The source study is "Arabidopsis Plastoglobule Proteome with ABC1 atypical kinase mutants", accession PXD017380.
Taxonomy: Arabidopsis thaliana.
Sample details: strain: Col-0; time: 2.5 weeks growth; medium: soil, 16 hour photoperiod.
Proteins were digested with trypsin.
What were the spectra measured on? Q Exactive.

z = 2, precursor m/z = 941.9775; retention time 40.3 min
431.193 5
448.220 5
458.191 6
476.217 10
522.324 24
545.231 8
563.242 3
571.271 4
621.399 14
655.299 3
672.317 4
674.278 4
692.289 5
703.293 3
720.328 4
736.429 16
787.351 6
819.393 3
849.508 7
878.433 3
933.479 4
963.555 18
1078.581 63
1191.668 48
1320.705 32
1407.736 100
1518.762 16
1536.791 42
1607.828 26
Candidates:
#1 GAFAESEIDNLDVYVLK | 99%
Elemental formula: C85H131N19O29 | Theoretical neutral mass: 1881.9360 Da | Error: +2.4 ppm | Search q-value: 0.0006 | Precursor neutral mass: 1881.940 Da
Assignments: a5 at 448.220, internal-DNLD at 458.191, b5 at 476.217, y4 at 522.324, b6-H2O at 545.231, b6 at 563.242, y5 at 621.399, b7-H2O at 674.278, b7 at 692.289, y6 at 736.429, b8-H2O at 787.351, y7 at 849.508, prec-NH3(2+) at 933.479, y8 at 963.555, y9 at 1078.581, y10 at 1191.668, y11 at 1320.705, y12 at 1407.736, y13-H2O at 1518.762, y13 at 1536.791, y14 at 1607.828